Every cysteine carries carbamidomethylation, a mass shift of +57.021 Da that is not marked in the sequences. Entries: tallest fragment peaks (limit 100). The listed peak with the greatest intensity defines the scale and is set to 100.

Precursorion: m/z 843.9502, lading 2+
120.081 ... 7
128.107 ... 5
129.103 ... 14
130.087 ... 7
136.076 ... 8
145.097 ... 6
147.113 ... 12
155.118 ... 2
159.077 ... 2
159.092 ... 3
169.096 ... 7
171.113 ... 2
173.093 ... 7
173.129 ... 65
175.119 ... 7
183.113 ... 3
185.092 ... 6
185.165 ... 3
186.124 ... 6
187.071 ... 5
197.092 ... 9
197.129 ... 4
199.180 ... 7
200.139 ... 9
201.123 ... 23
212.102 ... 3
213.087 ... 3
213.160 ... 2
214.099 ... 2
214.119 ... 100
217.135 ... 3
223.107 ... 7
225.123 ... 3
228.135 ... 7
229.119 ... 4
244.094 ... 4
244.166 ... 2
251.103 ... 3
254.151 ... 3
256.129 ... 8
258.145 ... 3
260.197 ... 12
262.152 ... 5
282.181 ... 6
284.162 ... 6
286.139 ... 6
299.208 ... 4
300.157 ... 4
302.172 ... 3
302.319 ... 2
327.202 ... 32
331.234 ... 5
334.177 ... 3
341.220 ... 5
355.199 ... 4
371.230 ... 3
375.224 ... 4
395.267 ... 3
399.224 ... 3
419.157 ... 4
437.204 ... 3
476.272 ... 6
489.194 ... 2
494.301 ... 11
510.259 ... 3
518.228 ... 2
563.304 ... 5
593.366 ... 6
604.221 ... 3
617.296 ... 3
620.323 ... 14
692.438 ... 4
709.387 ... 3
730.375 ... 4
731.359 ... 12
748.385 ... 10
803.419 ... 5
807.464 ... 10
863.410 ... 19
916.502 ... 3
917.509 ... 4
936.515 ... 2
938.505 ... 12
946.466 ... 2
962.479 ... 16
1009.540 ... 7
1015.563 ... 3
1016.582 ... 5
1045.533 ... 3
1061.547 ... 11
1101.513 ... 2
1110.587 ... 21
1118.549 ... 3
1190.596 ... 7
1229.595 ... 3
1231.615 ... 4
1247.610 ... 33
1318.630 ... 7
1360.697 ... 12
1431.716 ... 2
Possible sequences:
- VNIIGEVVDQGSTDLK (confidence 0.99)
Matched intensity: 56%
Cleavages seen: 14 of 15
From protein: Gamma-adducin (Add3, Q9QYB5)
Location: 192-207
Species: Mus musculus
Order taken from the database: V1-N2
Interpreted peaks: 129.10 y1-H2O, 130.09 y1-NH3, 147.11 y1, 159.08 int. GE-CO, 171.11 int. IG, 186.12 a2, 187.07 int. GE, 197.09 b2-NH3, 200.14 int. NI-CO, 201.12 int. EV-CO, 214.12 b2, 228.14 int. NI, 229.12 int. EV, 244.09 int. DQ, 260.20 y2, 286.14 int. GEV, 299.21 a3, 300.16 int. IGE, 327.20 b3, 341.22 int. NII, 375.22 y3, 399.22 int. IGEV, 476.27 y4, 563.30 y5, 620.32 y6, 730.38 y7-H2O, 731.36 y7-NH3, 748.39 y7, 807.46 b8-NH3, 863.41 y8, 962.48 y9, 1061.55 y10, 1190.60 y11, 1229.60 y12-H2O, 1247.61 y12, 1360.70 y13

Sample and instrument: Source species: Mus musculus. Recorded for this sample: material: prostate; treatment: untreated; time: 8 weeks. The protease here was trypsin. Fragmentation by HCD; spectra measured on Q Exactive.